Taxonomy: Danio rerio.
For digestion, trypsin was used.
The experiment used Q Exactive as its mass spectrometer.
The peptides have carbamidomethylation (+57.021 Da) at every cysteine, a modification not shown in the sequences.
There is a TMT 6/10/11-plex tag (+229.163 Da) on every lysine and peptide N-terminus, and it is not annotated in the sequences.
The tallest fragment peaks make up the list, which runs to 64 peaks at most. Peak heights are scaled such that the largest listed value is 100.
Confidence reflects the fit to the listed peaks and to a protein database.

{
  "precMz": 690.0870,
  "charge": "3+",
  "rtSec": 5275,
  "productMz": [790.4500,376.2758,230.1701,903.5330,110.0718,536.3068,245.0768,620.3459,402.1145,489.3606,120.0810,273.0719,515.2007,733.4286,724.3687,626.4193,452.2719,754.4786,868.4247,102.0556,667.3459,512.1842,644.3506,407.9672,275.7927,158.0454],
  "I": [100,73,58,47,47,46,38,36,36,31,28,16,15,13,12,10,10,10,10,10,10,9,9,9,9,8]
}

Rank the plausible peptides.
STTTIGLVQALGAHLK
Conf.: firm

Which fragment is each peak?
[(110.07, "H immonium"), (230.17, "whole tag"), (376.28, "y1"), (489.36, "y2"), (620.35, "b4"), (626.42, "y3"), (733.43, "b5"), (754.48, "y5"), (790.45, "b6"), (903.53, "b7")]

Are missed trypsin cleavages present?
It has none.

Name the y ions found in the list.
y1, y2, y3 and y5.

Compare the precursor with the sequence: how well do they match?
The mass error is -3.2 ppm, as the calculated m/z is 690.0892.

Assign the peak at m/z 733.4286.
The ion b5 accounts for m/z 733.4286: the first 5 residues (STTTI), charge 1+.